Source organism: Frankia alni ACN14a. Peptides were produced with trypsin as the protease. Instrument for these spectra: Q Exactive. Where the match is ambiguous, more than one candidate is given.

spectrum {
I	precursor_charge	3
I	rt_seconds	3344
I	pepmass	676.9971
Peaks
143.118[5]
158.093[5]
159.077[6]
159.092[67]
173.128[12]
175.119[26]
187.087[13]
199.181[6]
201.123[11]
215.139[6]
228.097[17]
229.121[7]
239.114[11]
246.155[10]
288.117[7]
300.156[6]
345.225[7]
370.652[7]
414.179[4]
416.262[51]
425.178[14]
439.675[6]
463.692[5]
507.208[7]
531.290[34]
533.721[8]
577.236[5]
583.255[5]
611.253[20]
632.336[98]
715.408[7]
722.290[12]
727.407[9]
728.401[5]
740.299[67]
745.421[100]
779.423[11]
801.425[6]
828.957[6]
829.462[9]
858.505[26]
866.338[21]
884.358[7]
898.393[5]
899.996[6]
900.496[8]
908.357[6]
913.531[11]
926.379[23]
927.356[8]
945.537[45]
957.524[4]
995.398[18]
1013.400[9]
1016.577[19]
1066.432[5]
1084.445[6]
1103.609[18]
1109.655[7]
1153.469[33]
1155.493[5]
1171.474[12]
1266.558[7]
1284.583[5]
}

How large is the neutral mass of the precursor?
By the relation M = (m/z − 1.00728) × 3, M is 2027.969 Da.

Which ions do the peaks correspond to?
{"745.421": "y(7)", "632.336": "y(6)", "159.092": "imm. W", "740.299": "b(6)", "416.262": "y(4)", "945.537": "y(9)", "531.290": "y(5)", "1153.469": "b(10)-H2O", "175.119": "y(1)", "858.505": "y(8)", "926.379": "b(7)", "611.253": "b(5)", "1016.577": "y(10)", "1103.609": "y(11)", "995.398": "b(8)-H2O", "425.178": "b(4)", "173.128": "int SL-CO", "722.290": "b(6)-H2O", "1171.474": "b(10)", "201.123": "int SL", "239.114": "b(2)", "246.155": "y(2)", "1013.400": "b(8)", "727.407": "y(7)-H2O", "533.721": "b(9)-H2O²⁺", "370.652": "b(6)²⁺", "507.208": "b(8)²⁺", "1266.558": "b(11)-H2O", "345.225": "y(3)", "288.117": "int TAD", "159.077": "int SA", "1084.445": "b(9)", "215.139": "int LT", "728.401": "y(7)-NH3", "463.692": "b(7)²⁺", "1066.432": "b(9)-H2O", "577.236": "b(10)-H2O²⁺", "158.093": "y(1)-NH3"}

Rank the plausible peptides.
* HTADWEWSASLLTDAVAR, probability 99%

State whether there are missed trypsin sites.
The peptide contains none.

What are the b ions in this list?
b2, b4, b5, b6, b7, b8, b9 and b10.